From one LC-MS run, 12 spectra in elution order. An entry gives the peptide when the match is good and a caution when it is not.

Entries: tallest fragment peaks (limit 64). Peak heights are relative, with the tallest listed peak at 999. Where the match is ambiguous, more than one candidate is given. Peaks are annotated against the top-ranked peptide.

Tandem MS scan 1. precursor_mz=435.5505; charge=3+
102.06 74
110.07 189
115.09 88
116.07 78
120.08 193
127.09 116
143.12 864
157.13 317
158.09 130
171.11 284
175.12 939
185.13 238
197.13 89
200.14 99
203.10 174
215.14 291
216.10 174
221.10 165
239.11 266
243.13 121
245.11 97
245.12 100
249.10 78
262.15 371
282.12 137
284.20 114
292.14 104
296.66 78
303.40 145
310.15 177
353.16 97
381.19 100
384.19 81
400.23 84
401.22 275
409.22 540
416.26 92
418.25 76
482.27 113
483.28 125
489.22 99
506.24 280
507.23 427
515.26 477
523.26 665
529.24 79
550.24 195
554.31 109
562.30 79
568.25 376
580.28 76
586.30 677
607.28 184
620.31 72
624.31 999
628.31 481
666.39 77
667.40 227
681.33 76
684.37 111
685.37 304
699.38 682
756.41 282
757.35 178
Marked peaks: nothing assigned
Assignment: none found

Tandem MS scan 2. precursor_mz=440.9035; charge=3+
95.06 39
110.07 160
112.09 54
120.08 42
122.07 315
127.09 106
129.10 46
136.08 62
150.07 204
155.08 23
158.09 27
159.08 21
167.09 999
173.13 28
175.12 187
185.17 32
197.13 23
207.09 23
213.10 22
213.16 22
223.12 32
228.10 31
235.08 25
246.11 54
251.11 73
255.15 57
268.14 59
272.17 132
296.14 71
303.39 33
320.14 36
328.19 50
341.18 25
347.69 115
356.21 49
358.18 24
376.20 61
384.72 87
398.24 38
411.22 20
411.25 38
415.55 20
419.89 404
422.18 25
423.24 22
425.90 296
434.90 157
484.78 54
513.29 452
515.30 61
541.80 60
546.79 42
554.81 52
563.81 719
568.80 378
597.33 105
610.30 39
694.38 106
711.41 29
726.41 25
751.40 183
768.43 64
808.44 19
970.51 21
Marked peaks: 175.12 is y1 +R, 272.17 is y2 +P, 711.41 is y5 +PWR, 356.21 is y5++, 768.43 is y6 +G, 384.72 is y6++, 484.78 is y8++ +SI, 513.29 is y9++ +G, 563.81 is y10++ +T, 296.14 is b2 +H[Carbamidomethyl]T, 610.30 is b6, 158.09 is y1-NH3, 255.15 is y2-NH3, 411.25 is y3-NH3, 597.33 is y4-NH3, 694.38 is y5-NH3, 347.69 is y5-NH3++, 751.40 is y6-NH3, 376.20 is y6-NH3++, 554.81 is y10-H2O++, 422.18 is b4-H2O, 167.09 is a1, 268.14 is a2, 434.90 is parent-H2O+++, 127.09 is int(GP-CO), 155.08 is int(GP), 159.08 is int(TG), 228.10 is int(TGS-H2O), 246.11 is int(TGS), 110.07 is imm. H, 112.09 is imm. R-NH3
Assignment: H[Carbamidomethyl]TGSIGPWRPR, probability 0.80 or [Carbamidomethyl]-HTGSIGPWRPR, probability 0.10
Localization is not certain.

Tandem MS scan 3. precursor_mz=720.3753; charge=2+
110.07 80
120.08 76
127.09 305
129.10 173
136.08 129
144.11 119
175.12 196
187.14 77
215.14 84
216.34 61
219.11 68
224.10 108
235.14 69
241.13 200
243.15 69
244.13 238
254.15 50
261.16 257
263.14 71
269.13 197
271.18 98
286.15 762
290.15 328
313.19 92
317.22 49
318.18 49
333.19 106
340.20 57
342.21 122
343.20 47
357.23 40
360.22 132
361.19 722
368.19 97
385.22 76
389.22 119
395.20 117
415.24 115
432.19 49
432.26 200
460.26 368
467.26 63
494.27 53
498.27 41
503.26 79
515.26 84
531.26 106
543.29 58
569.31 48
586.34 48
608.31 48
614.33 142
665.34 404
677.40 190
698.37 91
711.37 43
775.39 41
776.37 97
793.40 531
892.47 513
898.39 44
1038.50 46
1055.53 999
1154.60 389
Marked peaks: 175.12 is y1 +R, 395.20 is y3 +GY, 494.27 is y4 +V, 608.31 is y5 +N, 665.34 is y6 +G, 793.40 is y7 +Q, 892.47 is y8 +V, 1055.53 is y9 +Y, 1154.60 is y10 +V, 286.15 is b3 +GGK[Carbamyl], 385.22 is b4 +V, 776.37 is y7-NH3, 1038.50 is y9-NH3, 269.13 is b3-NH3, 368.19 is b4-NH3, 531.26 is b5-NH3, 357.23 is a4, 711.37 is parent-H2O++, 235.14 is int(VY-CO), 263.14 is int(VY), 271.18 is int(K[Carbamyl]V), 136.08 is imm. Y
Assignment: GGK[Carbamyl]VYVQGNVGYR, probability 0.85
Error: +3.0 ppm

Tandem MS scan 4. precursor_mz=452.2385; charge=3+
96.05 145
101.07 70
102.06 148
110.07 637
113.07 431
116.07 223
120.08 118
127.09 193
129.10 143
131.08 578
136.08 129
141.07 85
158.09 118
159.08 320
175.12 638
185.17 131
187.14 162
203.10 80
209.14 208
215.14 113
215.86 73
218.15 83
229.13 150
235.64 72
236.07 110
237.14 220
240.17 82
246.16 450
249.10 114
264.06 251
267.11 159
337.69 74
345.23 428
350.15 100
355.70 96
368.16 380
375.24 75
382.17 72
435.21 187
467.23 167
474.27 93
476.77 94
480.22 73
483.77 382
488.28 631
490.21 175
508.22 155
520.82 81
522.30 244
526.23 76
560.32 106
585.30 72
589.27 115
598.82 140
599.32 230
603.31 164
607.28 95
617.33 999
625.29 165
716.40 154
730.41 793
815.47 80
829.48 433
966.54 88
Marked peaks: 175.12 is y1 +R, 246.16 is y2 +A, 345.23 is y3 +V, 488.28 is y4 +E[Methyl], 617.33 is y5 +E, 730.41 is y6 +I, 829.48 is y7 +V, 966.54 is y8 +H, 483.77 is y8++, 598.82 is y10++ +TE, 159.08 is b2 +GT, 526.23 is b5 +TEH, 625.29 is b6 +V, 158.09 is y1-NH3, 229.13 is y2-NH3, 235.64 is y4-H2O++, 599.32 is y5-H2O, 141.07 is b2-H2O, 508.22 is b5-H2O, 607.28 is b6-H2O, 131.08 is a2, 203.10 is int(TT), 209.14 is int(HV-CO), 237.14 is int(HV), 249.10 is int(EH-H2O), 267.11 is int(EH), 350.15 is int(TEH-H2O), 368.16 is int(TEH), 467.23 is int(TEHV), 102.06 is imm. E, 110.07 is imm. H
Assignment: GTTEHVIEE[Methyl]VAR, probability 0.75 or GTTEHVIE[Methyl]EVAR, probability 0.15
Localization is not certain.

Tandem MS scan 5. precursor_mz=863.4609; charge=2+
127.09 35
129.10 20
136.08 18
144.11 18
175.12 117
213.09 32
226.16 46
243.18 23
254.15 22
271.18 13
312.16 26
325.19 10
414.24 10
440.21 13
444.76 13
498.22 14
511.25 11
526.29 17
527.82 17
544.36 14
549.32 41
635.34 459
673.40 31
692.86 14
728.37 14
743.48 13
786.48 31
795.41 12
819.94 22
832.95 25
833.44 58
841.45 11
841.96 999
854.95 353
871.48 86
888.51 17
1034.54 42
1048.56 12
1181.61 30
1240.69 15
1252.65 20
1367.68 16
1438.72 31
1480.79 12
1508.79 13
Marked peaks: 175.12 is y1 +R, 888.51 is y7, 444.76 is y7++, 526.29 is y8++ +Y, 692.86 is y11++ +DAF, 728.37 is y12++ +A, 271.18 is b2 +[Carbamyl]-KV, 871.48 is y7-NH3, 1034.54 is y8-NH3, 1181.61 is y9-NH3, 1252.65 is y10-NH3, 1367.68 is y11-NH3, 1438.72 is y12-NH3, 254.15 is b2-NH3, 325.19 is b3-NH3, 440.21 is b4-NH3, 511.25 is b5-NH3, 144.11 is a1, 243.18 is a2, 854.95 is parent-NH3++, 136.08 is imm. Y
Assignment: [Carbamyl]-KVADAFYPRPVTYR, probability 0.20 or K[Carbamyl]VADAFYPRPVTYR, probability 0.20
Localization is not certain.

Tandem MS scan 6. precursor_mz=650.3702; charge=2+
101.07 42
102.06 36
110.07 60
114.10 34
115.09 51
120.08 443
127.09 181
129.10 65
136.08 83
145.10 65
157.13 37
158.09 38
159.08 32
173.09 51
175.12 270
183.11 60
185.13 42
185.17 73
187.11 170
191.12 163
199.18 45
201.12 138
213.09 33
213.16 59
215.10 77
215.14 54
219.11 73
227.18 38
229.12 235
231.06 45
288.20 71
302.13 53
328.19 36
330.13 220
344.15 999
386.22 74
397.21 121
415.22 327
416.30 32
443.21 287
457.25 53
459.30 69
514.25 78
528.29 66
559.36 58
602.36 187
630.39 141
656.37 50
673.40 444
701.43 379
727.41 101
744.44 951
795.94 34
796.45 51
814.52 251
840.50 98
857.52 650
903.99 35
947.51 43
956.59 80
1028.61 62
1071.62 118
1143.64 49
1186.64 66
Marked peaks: 175.12 is y1 +R, 288.20 is y2 +L, 416.30 is y3 +K, 602.36 is y4 +E[Carbamidomethyl], 673.40 is y5 +A, 744.44 is y6 +A, 857.52 is y7 +I, 956.59 is y8 +V, 1071.62 is y9 +D, 1186.64 is y10 +D, 229.12 is b2 +ID, 344.15 is b3 +D, 443.21 is b4 +V, 158.09 is y1-NH3, 656.37 is y5-NH3, 727.41 is y6-NH3, 840.50 is y7-NH3, 201.12 is a2, 415.22 is a4, 157.13 is int(IA-CO), 185.13 is int(IA), 185.17 is int(VI-CO), 187.11 is int(DV-CO), 213.16 is int(VI), 215.10 is int(DV), 231.06 is int(DD), 328.19 is int(DVI), 330.13 is int(DDV)
Assignment: IDDVIAAE[Carbamidomethyl]KLR, probability 0.70

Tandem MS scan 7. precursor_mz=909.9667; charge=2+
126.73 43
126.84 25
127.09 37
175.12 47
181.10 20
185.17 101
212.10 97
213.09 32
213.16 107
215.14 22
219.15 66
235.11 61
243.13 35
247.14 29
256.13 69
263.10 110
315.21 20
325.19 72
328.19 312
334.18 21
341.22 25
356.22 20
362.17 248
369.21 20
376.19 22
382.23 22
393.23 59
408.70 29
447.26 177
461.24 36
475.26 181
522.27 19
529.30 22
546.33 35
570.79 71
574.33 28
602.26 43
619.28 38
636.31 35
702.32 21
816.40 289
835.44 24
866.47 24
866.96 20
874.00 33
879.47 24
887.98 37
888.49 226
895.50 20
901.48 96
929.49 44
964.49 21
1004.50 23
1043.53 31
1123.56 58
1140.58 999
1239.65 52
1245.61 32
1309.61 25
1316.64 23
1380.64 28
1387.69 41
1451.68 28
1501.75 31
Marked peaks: 175.12 is y1 +R, 376.19 is y4 +SGG, 256.13 is b3 +SPA, 369.21 is b4 +I, 929.49 is y9-H2O, 341.22 is a4
Assignment: SPAIAASAMATLDELSGGR as its M+1 isotope, probability 0.25 or KLNESQAPKADNNFNK as its M+1 isotope, probability 0.05
The evidence is split between these peptides.

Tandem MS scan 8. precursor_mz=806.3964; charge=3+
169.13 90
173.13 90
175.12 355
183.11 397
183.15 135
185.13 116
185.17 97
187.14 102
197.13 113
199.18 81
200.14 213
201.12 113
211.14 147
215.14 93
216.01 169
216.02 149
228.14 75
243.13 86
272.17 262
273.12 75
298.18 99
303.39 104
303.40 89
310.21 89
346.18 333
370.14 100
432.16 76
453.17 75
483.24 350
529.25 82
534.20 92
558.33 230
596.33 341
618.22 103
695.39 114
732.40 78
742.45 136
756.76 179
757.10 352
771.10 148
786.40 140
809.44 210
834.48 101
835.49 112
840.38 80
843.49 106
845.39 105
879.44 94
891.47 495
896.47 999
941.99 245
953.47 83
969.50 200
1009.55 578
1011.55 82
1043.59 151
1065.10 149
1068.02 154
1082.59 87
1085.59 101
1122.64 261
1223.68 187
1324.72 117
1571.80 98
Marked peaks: 175.12 is y1 +R, 346.18 is y3 +GN, 483.24 is y4 +H, 596.33 is y5 +L, 695.39 is y6 +V, 809.44 is y7 +N, 896.47 is y8 +S, 1009.55 is y9 +I, 1122.64 is y10 +L, 1223.68 is y11 +T, 1324.72 is y12 +T, 1571.80 is y14 +SC[Carbamidomethyl], 786.40 is y14++, 891.47 is y16++ +PL, 941.99 is y17++ +T, 273.12 is b3 +TGN, 534.20 is b5 +NM[Oxidation], 845.39 is b8 +TPL, 879.44 is y8-NH3, 370.14 is b4-NH3, 618.22 is b6-NH3, 173.13 is int(LS-CO), 183.11 is int(LS-H2O), 183.15 is int(PL-CO), 187.14 is int(TL-CO), 197.13 is int(TL-H2O), 201.12 is int(LS), 211.14 is int(PL), 215.14 is int(TL), 298.18 is int(PLS)
Assignment: TGNNM[Oxidation]TPLSC[Carbamidomethyl]TTLISNVLHGNR as its M+1 isotope, probability 0.98

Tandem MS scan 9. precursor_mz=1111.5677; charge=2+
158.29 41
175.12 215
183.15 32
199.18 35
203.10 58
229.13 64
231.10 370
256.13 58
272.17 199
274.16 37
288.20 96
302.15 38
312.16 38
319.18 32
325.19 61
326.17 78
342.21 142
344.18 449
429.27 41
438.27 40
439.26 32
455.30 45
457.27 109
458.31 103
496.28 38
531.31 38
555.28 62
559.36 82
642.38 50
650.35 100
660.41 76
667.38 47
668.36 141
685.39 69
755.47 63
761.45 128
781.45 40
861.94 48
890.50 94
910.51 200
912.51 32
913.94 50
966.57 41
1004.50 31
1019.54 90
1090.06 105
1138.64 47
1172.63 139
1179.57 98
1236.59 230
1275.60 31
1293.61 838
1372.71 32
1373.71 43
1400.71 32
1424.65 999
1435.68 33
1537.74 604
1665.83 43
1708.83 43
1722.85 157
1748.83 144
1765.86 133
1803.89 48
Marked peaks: 175.12 is y1 +R, 288.20 is y2 +I, 458.31 is y4 +GI, 559.36 is y5 +T, 660.41 is y6 +T, 761.45 is y7 +T, 890.50 is y8 +E, 1019.54 is y9 +E, 1179.57 is y10 +C[Carbamidomethyl], 1236.59 is y11 +G, 1293.61 is y12 +G, 1424.65 is y13 +M, 1537.74 is y14 +I, 1708.83 is y15 +K[Carbamyl], 1765.86 is y16 +G, 231.10 is b2 +TE, 344.18 is b3 +L, 457.27 is b4 +I, 685.39 is b6 +GK[Carbamyl], 1275.60 is y12-H2O, 1748.83 is y16-NH3, 326.17 is b3-H2O, 439.26 is b4-H2O, 496.28 is b5-H2O, 667.38 is b6-H2O, 668.36 is b6-NH3, 781.45 is b7-NH3, 203.10 is a2, 429.27 is a4, 229.13 is int(GK[Carbamyl]), 342.21 is int(IGK[Carbamyl]), 455.30 is int(LIGK[Carbamyl])
Assignment: TELIGK[Carbamyl]IMGGC[Carbamidomethyl]EETTTGIIR, probability 0.90
Error: +5.7 ppm

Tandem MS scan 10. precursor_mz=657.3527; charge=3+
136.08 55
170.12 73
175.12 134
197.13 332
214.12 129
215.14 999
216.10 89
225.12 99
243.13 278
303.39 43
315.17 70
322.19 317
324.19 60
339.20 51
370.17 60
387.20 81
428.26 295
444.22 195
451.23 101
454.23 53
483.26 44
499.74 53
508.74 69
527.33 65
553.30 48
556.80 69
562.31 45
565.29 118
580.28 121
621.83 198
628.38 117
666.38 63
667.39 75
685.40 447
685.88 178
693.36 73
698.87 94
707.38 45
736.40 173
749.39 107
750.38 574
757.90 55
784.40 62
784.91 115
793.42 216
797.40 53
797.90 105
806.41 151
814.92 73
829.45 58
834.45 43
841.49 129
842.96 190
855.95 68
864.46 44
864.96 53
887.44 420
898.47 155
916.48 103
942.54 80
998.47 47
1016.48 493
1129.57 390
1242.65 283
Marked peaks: 175.12 is y1 +R, 322.19 is y2 +F, 451.23 is y3 +E, 580.28 is y4 +E, 693.36 is y5 +L, 750.38 is y6 +G, 887.44 is y7 +H, 444.22 is y7++, 1016.48 is y8 +E, 508.74 is y8++, 1129.57 is y9 +I, 565.29 is y9++, 1242.65 is y10 +L, 621.83 is y10++, 707.38 is y11++ +K[Carbamyl], 757.90 is y12++ +T, 814.92 is y13++ +N, 864.46 is y14++ +V, 243.13 is b2 +EI, 898.47 is b15++, 998.47 is y8-H2O, 499.74 is y8-H2O++, 698.87 is y11-NH3++, 749.39 is y12-NH3++, 806.41 is y13-NH3++, 855.95 is y14-NH3++, 225.12 is b2-H2O, 324.19 is b3-H2O, 215.14 is a2, 214.12 is int(VN), 216.10 is int(NT), 315.17 is int(VNT), 387.20 is int(NTK[Carbamyl]), 864.96 is y14++ 13C
Assignment: EIVNTK[Carbamyl]LIEHGLEEFR, probability 0.80

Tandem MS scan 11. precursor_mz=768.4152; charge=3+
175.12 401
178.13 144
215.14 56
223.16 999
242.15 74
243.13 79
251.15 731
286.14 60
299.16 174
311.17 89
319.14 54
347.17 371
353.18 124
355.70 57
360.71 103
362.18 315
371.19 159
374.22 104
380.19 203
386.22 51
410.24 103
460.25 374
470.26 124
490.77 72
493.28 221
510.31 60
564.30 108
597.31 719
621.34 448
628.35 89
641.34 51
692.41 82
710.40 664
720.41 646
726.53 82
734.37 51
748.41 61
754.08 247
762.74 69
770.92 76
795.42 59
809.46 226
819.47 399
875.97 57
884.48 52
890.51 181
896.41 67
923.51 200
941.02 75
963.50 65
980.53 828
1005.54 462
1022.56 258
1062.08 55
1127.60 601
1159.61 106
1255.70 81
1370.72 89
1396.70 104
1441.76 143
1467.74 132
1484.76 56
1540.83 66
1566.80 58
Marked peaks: 175.12 is y1 +R, 347.17 is y3 +GD, 460.25 is y4 +L, 597.31 is y5 +H, 299.16 is y5++, 710.40 is y6 +I, 355.70 is y6++, 809.46 is y7 +V, 923.51 is y8 +N, 980.53 is y9 +G, 490.77 is y9++, 1127.60 is y10 +F, 564.30 is y10++, 1484.76 is y13 +ADK[Carbamyl], 251.15 is b2 +HI, 380.19 is b3 +E, 493.28 is b4 +I, 621.34 is b5 +Q, 311.17 is b5++, 720.41 is b6 +V, 360.71 is b6++, 819.47 is b7 +V, 410.24 is b7++, 890.51 is b8 +A, 1005.54 is b9 +D, 963.50 is y9-NH3, 641.34 is y11-NH3++, 1396.70 is y12-NH3, 1467.74 is y13-NH3, 734.37 is y13-NH3++, 1566.80 is y14-NH3, 362.18 is b3-H2O, 1159.61 is b10-NH3, 223.16 is a2, 692.41 is a6, 762.74 is parent-NH3+++, 215.14 is int(IE-CO), 242.15 is int(IQ), 243.13 is int(IE), 286.14 is int(VAD), 319.14 is int(FGN), 353.18 is int(EIQ-H2O), 371.19 is int(EIQ), 470.26 is int(EIQV)
Assignment: HIEIQVVADK[Carbamyl]FGNVIHLGDR, probability 0.90
Error: +2.4 ppm

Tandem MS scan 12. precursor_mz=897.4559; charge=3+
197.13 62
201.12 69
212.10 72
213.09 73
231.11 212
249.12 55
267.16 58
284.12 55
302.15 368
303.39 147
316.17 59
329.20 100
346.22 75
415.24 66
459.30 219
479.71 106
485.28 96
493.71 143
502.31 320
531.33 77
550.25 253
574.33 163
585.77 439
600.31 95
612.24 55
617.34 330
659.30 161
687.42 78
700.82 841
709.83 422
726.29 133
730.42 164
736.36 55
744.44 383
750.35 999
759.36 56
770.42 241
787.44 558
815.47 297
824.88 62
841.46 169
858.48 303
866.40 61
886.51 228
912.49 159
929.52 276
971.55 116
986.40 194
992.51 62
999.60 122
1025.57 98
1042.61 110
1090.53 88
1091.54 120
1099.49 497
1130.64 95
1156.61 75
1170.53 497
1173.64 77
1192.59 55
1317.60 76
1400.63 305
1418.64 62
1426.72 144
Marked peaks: 346.22 is y2 +K[Carbamyl]R, 502.31 is y4 +GV, 617.34 is y5 +D, 730.42 is y6 +L, 787.44 is y7 +G, 858.48 is y8 +A, 929.52 is y9 +A, 1042.61 is y10 +L, 1173.64 is y11 +M, 284.12 is b3 +APD, 612.24 is b6 +PAC[Carbamidomethyl], 726.29 is b7 +N, 986.40 is b9 +PY, 1099.49 is b10 +L, 1170.53 is b11 +A, 1317.60 is b12 +F, 1418.64 is b13 +T, 329.20 is y2-NH3, 485.28 is y4-NH3, 600.31 is y5-NH3, 770.42 is y7-NH3, 841.46 is y8-NH3, 912.49 is y9-NH3, 1025.57 is y10-NH3, 1156.61 is y11-NH3, 1400.63 is b13-H2O, 201.12 is int(TV), 212.10 is int(NP), 213.09 is int(PD), 231.11 is int(FT-H2O), 249.12 is int(FT), 316.17 is int(MLA), 415.24 is int(VMLA)
Assignment: APDPAC[Carbamidomethyl]NPYLAFTVMLAAGLDGVK[Carbamyl]R, probability 0.85 or PADPAC[Carbamidomethyl]NPYLAFTVMLAAGLDGVK[Carbamyl]R, probability 0.05
These differ by one swap of neighbours.
Error: +3.8 ppm

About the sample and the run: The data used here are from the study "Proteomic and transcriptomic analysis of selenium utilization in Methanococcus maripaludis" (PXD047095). The sample under study is from Methanococcus maripaludis. Sample conditions: strain: JJ (DSM 2067); genome: CP026606; material: cells; medium: McSe medium. Proteins were cut into peptides with trypsin. Note that the data were acquired on Q Exactive with HCD fragmentation.